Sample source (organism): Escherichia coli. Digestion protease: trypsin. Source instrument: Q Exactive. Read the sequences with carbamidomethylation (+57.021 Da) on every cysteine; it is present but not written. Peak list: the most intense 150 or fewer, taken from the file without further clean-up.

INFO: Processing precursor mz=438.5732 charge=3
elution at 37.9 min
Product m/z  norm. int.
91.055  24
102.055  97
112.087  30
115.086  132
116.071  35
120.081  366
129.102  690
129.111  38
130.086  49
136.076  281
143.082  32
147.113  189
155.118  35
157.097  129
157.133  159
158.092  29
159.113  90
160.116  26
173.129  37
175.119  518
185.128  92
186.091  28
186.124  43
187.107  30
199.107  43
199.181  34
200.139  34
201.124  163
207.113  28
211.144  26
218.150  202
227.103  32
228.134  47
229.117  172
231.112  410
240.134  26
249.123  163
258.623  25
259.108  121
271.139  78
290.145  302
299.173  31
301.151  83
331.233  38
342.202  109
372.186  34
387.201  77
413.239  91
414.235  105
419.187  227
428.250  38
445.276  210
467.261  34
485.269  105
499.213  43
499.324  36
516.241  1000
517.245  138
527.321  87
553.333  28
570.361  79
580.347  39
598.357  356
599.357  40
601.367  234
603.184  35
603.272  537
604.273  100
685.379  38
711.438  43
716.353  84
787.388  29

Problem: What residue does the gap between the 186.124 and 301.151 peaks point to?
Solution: The gap equals 115.027 and corresponds to aspartate (D), which has a residue mass of 115.027.

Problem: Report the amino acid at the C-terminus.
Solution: Arginine (R).

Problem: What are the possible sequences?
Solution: GKDLLALSPEDR
Est. probability: 0.99
Close rivals: -

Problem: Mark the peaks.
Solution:
| m/z | ion |
|---|---|
| 102.055 | immonium E |
| 112.087 | immonium R-NH3 |
| 157.133 | internal LA-CO |
| 158.092 | y1-NH3 |
| 173.129 | internal LS-CO |
| 175.119 | y1 |
| 185.128 | internal LA |
| 186.124 | b2 |
| 199.107 | b4-NH3++ |
| 201.124 | internal LS |
| 227.103 | internal PE |
| 229.117 | internal DL |
| 258.623 | y4++ |
| 290.145 | y2 |
| 301.151 | b3 |
| 342.202 | internal DLL |
| 413.239 | internal DLLA |
| 414.235 | b4 |
| 419.187 | y3 |
| 499.213 | y4-NH3 |
| 499.324 | a5 |
| 516.241 | y4 |
| 517.245 | y4 13C |
| 527.321 | b5 |
| 570.361 | a6 |
| 580.347 | b6-H2O |
| 598.357 | b6 |
| 599.357 | b6 13C |
| 603.272 | y5 |
| 604.273 | y5 13C |
| 711.438 | b7 |
| 716.353 | y6 |
| 787.388 | y7 |

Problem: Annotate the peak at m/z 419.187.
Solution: m/z: 419.187 | Ion: y3 | Description: the last 3 residues (EDR), charge 1+

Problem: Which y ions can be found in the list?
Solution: y1, y2, y3, y4, y5, y6 and y7.

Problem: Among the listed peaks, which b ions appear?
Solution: b2, b3, b4, b5, b6 and b7.

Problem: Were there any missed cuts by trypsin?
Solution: The sequence shows 1: after K2.